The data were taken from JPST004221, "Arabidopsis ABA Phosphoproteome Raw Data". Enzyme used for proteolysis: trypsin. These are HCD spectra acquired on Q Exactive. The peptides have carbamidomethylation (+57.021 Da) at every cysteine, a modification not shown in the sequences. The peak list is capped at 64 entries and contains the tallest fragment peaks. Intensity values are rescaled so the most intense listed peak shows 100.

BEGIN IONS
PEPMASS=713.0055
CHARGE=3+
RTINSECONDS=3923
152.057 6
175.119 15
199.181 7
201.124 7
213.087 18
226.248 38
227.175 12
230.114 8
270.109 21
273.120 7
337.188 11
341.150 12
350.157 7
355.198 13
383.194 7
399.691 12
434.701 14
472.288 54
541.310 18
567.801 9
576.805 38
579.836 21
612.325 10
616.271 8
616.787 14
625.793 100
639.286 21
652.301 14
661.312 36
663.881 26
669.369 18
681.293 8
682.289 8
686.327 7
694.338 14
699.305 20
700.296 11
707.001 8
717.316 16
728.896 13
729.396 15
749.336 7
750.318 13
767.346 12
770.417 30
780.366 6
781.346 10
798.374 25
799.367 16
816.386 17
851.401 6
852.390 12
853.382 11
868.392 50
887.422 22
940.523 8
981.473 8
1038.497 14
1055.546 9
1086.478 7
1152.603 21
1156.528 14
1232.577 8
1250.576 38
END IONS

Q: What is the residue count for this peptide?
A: It has 20 residues.

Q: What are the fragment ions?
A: 175.119: y1 +R, 472.288: y4 +PSL, 639.286: y5 +S(+79.97), 767.346: y6 +Q, 868.392: y7 +T, 434.701: y7^2, 981.473: y8 +L, 1038.497: y9 +G, 1250.576: y11 +PD, 625.793: y11^2, 661.312: y12^2 +A, 273.120: b3 +NGT, 616.271: b6 +QNT, 717.316: b7 +T, 816.386: b8 +V, 887.422: b9 +A, 1156.528: b12 +PDG, 541.310: y5-H3PO4, 669.369: y6-H3PO4, 749.336: y6-H2O, 750.318: y6-NH3, 770.417: y7-H3PO4, 940.523: y9-H3PO4, 1055.546: y10-H3PO4, 1152.603: y11-H3PO4, 1232.577: y11-H2O, 576.805: y11-H3PO4^2, 616.787: y11-H2O^2, 612.325: y12-H3PO4^2, 652.301: y12-H2O^2, 699.305: b7-H2O, 700.296: b7-NH3, 798.374: b8-H2O, 707.001: prec-H2O^3, 201.124: int(TV), 213.087: int(PD), 230.114: int(TQ), 270.109: int(PDG), 383.194: int(VAPD)

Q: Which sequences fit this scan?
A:
* NGTQNTTVAPDGLTQS(+79.97)PSLR 0.98

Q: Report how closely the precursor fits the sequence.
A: Taking 713.0022 as the calculated m/z, the error equals +4.6 ppm.